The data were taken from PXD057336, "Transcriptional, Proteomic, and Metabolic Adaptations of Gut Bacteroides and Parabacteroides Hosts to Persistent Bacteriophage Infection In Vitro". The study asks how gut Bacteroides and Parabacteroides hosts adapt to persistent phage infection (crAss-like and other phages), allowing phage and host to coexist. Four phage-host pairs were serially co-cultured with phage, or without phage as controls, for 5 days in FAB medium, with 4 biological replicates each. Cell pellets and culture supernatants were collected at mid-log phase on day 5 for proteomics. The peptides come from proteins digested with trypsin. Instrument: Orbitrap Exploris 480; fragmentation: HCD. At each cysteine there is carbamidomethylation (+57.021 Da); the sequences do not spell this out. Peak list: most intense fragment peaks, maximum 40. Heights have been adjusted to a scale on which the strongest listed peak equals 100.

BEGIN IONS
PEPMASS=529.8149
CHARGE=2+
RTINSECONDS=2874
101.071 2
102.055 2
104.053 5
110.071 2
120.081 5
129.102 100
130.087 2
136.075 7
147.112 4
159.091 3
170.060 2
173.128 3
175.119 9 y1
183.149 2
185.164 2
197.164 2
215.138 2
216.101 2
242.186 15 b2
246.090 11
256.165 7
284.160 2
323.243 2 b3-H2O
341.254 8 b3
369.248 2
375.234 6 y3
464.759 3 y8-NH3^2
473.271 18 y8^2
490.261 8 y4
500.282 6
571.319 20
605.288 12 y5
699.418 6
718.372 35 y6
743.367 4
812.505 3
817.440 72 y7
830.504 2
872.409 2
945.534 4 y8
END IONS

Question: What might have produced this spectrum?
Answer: IKVIDDSIR (confidence 0.99)

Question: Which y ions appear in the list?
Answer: y1, y3, y4, y5, y6, y7 and y8.